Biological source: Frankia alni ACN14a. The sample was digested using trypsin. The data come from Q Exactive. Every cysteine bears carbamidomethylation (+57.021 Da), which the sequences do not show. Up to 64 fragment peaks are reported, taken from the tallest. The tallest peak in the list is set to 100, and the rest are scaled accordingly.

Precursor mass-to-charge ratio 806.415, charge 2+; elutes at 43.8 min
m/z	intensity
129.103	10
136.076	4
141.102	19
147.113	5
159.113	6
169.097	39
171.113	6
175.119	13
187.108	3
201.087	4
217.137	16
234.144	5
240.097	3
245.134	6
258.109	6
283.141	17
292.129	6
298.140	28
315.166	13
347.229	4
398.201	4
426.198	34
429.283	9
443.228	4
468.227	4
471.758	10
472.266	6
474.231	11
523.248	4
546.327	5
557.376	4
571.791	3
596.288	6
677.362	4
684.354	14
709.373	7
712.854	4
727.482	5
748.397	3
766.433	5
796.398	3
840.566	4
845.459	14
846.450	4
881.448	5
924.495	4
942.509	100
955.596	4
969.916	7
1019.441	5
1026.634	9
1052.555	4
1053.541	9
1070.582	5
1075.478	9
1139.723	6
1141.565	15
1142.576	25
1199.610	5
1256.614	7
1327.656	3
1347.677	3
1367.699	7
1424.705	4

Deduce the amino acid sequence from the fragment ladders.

The precursor at m/z 806.415 with charge 2+ has a neutral mass of 1610.815 Da.

y ions in order from the C-terminus, measured from water plus a proton (19.018):
y1 147.113: +128.095 = K
y2 234.144: +87.031 = S
y3 347.229: +113.085 = L/I
y5 546.327: +199.098 = possibly A + Q
y6 677.362: +131.035 = M
y7 748.397: +71.035 = A
y8 845.459: +97.062 = P
y9 942.509: +97.050 = P
y10 1070.582: +128.073 = Q
y11 1199.610: +129.028 = E
y13 1367.699: +168.089 = possibly A + P
Gap from the last y ion to MH+: 244.12 = possibly F + P, or L/I + M

From these steps alone: [gap 244.12][gap 168.089]EQPPAM[gap 199.098]LSK. L = Leu or Ile.

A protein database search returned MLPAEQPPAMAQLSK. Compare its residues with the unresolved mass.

ML accounts for the 244.12 gap (calc. 244.125).
PA accounts for the 168.089 gap (calc. 168.090).
AQ accounts for the 199.098 gap (calc. 199.096).
Whole peptide: calculated 1610.816 Da, measured 1610.815.

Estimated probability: 99%
What each peak is: 129.103: y1-H2O | 147.113: y1 | 217.137: a2 | 234.144: y2 | 245.134: b2 | 298.140: int(PAE) | 347.229: y3 | 426.198: int(PAEQ) | 468.227: int(PPAMA) | 471.758: y9^2 | 523.248: int(PAEQP) | 546.327: y5 | 596.288: int(PPAMAQ) | 677.362: y6 | 684.354: y13^2 | 748.397: y7 | 845.459: y8 | 924.495: y9-H2O | 942.509: y9 | 1052.555: y10-H2O | 1053.541: y10-NH3 | 1070.582: y10 | 1199.610: y11 | 1367.699: y13